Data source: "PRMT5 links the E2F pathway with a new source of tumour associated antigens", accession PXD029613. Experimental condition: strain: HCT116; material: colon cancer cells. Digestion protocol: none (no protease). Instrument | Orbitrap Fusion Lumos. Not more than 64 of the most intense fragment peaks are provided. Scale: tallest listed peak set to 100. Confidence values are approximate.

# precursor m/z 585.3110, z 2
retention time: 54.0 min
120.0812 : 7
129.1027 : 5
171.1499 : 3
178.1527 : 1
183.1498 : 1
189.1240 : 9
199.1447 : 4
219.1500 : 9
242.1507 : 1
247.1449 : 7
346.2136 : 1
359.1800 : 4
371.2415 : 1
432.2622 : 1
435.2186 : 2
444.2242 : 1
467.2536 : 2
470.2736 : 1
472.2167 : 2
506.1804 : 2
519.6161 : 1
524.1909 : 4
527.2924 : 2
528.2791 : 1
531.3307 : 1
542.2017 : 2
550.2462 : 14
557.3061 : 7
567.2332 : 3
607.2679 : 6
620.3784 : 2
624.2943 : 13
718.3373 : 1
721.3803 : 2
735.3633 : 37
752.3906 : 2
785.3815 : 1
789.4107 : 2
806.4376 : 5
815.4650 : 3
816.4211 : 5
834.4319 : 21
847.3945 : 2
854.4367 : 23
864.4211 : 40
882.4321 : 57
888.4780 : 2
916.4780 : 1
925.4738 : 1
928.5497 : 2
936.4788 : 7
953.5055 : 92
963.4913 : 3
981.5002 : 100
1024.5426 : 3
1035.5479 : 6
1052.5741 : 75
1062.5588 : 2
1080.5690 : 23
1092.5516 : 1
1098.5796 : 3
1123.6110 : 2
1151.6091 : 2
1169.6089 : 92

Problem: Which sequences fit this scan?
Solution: RMFDGKFVVA - 0.99

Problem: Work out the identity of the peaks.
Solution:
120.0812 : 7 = immonium F
129.1027 : 5 = unknown
171.1499 : 3 = internal VV-CO
178.1527 : 1 = unknown
183.1498 : 1 = unknown
189.1240 : 9 = y2
199.1447 : 4 = internal VV
219.1500 : 9 = internal FV-CO
242.1507 : 1 = unknown
247.1449 : 7 = internal FV
346.2136 : 1 = internal FVV
359.1800 : 4 = b6-H2O++
371.2415 : 1 = unknown
432.2622 : 1 = internal GKFV
435.2186 : 2 = b3
444.2242 : 1 = unknown
467.2536 : 2 = unknown
470.2736 : 1 = unknown
472.2167 : 2 = unknown
506.1804 : 2 = unknown
519.6161 : 1 = unknown
524.1909 : 4 = unknown
527.2924 : 2 = unknown
528.2791 : 1 = unknown
531.3307 : 1 = unknown
542.2017 : 2 = unknown
550.2462 : 14 = b4
557.3061 : 7 = unknown
567.2332 : 3 = unknown
607.2679 : 6 = b5
620.3784 : 2 = y6
624.2943 : 13 = unknown
718.3373 : 1 = b6-NH3
721.3803 : 2 = unknown
735.3633 : 37 = b6
752.3906 : 2 = unknown
785.3815 : 1 = unknown
789.4107 : 2 = unknown
806.4376 : 5 = unknown
815.4650 : 3 = unknown
816.4211 : 5 = unknown
834.4319 : 21 = unknown
847.3945 : 2 = unknown
854.4367 : 23 = a7
864.4211 : 40 = b7-H2O
882.4321 : 57 = b7
888.4780 : 2 = unknown
916.4780 : 1 = unknown
925.4738 : 1 = unknown
928.5497 : 2 = unknown
936.4788 : 7 = unknown
953.5055 : 92 = a8
963.4913 : 3 = b8-H2O
981.5002 : 100 = b8
1024.5426 : 3 = unknown
1035.5479 : 6 = unknown
1052.5741 : 75 = a9
1062.5588 : 2 = b9-H2O
1080.5690 : 23 = b9
1092.5516 : 1 = unknown
1098.5796 : 3 = unknown
1123.6110 : 2 = unknown
1151.6091 : 2 = unknown
1169.6089 : 92 = unknown

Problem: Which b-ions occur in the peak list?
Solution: b3, b4, b5, b6, b7, b8 and b9.

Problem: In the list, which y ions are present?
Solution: y2 and y6.

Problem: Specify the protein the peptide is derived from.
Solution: Serine/threonine-protein kinase Kist (UHMK1, Q8TAS1), residues 392 to 401.